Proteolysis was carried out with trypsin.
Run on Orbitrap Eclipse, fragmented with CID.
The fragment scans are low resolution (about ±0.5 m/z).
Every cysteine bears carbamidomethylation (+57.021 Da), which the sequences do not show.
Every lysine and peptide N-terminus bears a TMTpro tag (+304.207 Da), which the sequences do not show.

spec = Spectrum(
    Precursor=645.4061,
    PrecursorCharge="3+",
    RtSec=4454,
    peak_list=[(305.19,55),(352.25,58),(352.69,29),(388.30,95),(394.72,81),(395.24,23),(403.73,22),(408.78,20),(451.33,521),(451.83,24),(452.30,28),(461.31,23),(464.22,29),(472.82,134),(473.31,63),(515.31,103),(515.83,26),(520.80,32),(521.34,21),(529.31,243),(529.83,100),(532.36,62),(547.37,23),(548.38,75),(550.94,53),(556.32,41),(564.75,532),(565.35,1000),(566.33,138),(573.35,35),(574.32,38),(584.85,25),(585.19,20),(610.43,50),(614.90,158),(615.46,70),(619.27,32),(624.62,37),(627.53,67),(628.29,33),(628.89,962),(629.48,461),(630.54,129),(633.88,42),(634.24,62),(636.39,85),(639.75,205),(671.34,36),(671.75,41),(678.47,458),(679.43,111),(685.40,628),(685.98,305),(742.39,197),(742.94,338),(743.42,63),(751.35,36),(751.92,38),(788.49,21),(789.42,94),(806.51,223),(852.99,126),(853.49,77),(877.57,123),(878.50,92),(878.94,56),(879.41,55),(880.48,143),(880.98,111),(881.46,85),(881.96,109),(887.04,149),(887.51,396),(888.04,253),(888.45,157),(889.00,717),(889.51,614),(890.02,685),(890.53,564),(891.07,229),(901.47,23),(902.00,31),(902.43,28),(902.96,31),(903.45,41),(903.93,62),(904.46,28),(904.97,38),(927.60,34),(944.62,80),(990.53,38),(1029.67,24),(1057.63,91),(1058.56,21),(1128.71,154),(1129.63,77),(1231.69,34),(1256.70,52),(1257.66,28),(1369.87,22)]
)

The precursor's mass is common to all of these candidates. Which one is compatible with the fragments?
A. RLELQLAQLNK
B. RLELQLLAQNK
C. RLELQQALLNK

A fits best.

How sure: high, 99%
What each peak is: y1 451.33 | y2 565.35 | y3 678.47 | y4 806.51 | y4 2+ 403.73 | y5 877.57 | y6 990.53 | y8 1231.69 | b1 461.31 | b2 574.32 | b3 2+ 352.25 | b4 2+ 408.78 | b5 944.62 | b5 2+ 472.82 | b6 1057.63 | b6 2+ 529.31 | b7 1128.71 | b7 2+ 564.75 | b8 1256.70 | b8 2+ 628.89 | b9 1369.87 | b10 2+ 742.94 | y2-H2O 547.37 | y2-NH3 548.38 | y4-NH3 789.42 | b5-NH3 927.60 | b9 2+ or b3-H2O 685.40 | precursor-H2O 3+ 639.75 | y2 iso1 566.33 | y3 iso1 679.43 | b6 iso1 1058.56 | b7 iso1 1129.63 | b8 iso1 1257.66